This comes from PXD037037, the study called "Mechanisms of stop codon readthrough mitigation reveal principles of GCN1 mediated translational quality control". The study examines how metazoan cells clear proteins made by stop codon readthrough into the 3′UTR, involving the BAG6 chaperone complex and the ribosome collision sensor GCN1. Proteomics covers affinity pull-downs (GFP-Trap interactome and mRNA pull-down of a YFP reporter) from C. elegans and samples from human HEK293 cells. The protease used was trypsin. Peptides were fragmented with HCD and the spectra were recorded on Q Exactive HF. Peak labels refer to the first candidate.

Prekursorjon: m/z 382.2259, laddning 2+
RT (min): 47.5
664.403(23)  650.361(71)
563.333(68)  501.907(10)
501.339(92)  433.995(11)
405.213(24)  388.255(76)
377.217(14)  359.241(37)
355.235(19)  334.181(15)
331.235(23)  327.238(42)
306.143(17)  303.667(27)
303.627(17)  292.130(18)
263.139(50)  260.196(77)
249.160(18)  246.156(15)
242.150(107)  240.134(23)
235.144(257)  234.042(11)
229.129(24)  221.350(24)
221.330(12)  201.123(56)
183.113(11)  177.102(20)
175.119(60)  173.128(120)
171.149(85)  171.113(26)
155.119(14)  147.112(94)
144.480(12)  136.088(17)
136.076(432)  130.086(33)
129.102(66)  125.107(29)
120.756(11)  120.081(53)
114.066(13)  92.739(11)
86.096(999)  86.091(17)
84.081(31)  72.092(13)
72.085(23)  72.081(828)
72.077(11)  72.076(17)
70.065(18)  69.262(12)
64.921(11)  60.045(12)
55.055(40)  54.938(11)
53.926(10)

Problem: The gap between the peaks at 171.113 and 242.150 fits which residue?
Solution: gap=71.037; residue=alanine (A); residue mass=71.037

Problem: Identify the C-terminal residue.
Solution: R (arginine).

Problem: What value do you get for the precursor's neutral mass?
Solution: 762.437 Da; that is (m/z − 1.00728) times 2.

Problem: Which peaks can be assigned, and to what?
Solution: 86.096 imm. L/I; 136.076 imm. Y; 242.150 b3; 650.361 y6; 175.119 y1; 359.241 y3; 171.113 b2; 229.129 y2-NH3; 405.213 b4; 292.130 int GAY; 246.156 y2; 377.217 a4

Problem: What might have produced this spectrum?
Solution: IGAYIAR - confident